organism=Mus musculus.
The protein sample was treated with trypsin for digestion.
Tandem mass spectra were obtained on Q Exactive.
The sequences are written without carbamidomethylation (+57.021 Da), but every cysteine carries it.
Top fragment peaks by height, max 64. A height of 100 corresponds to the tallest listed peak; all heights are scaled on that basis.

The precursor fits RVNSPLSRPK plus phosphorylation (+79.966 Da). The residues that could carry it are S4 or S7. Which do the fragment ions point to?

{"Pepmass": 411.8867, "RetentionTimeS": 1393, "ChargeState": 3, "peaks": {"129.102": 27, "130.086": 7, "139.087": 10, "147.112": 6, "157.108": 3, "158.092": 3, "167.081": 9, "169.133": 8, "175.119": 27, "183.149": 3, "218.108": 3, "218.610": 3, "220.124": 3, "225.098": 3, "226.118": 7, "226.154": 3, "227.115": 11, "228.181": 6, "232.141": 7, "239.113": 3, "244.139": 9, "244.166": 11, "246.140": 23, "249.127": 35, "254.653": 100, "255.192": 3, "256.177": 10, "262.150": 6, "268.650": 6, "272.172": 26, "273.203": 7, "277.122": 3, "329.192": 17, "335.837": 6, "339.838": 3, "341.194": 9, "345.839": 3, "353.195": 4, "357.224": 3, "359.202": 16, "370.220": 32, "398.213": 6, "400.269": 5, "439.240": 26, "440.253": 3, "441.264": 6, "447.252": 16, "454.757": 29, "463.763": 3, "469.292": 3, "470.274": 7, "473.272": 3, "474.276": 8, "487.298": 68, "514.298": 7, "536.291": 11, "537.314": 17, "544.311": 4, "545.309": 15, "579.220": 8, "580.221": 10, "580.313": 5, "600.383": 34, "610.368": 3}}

Putting the modification on S4 matches y4 at 487.298 and y5 at 600.383; putting it on S7 does not. Modified at S4: RVNS[Phospho]PLSRPK.

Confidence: firm, 99%
Fragment assignments: y1 at 147.112; y2 at 244.166; y3 at 400.269; y4 at 487.298; y5 at 600.383; b2 at 256.177; b3 at 370.220; y1-H2O at 129.102; y1-NH3 at 130.086; y2-H2O at 226.154; y4-H2O at 469.292; y4-NH3 at 470.274; b3-NH3 at 353.195; b4-H3PO4 at 439.240; b4-H3PO4++ at 220.124; b5-H3PO4 at 536.291; b5-H3PO4++ at 268.650; a2 at 228.181; internal-SRP at 341.194; internal-LSR at 357.224